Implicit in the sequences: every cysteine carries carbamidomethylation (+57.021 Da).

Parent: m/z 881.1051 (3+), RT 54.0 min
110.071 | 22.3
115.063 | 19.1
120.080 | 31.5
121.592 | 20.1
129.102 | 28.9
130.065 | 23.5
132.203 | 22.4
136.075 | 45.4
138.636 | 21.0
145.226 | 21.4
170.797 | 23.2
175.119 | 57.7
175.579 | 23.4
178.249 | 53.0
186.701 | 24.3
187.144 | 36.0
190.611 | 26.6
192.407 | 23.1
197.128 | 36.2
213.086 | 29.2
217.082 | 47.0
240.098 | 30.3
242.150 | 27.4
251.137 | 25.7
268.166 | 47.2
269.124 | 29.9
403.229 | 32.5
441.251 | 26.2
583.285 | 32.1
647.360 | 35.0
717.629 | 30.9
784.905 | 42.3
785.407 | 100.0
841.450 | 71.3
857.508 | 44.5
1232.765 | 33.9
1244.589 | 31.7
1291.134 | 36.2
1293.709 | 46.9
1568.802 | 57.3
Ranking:
#1 TDEQSGQTIISGMGELHLDIIIDR (0.90)
Calculated mass: 2640.3065 Da
Precursor mass error: -4.9 ppm
Matched intensity: 32%
Bonds covered: 7 of 23
Source protein: Elongation factor G (fusA, A0A0S3UJJ2)
Location: 444-467
Species: Prevotella intermedia
Neutral mass: 2640.293 Da
Order not fixed by the main ion series: T1-D2, E3-I9, S11-M13, G14-H17, L18-I21, I22-D23
Interpreted peaks:
110.071 imm H
175.119 y1
217.082 b2
403.229 y3
647.360 y11^2
784.905 y14^2
841.450 y15^2
857.508 y7
1293.709 y11
1568.802 y14

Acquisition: This sample is of Prevotella intermedia ATCC 25611 = DSM 20706 origin. Experimental condition: strain: ATCC 25611. The proteins underwent trypsin digestion. MS/MS acquired on Orbitrap Fusion Lumos.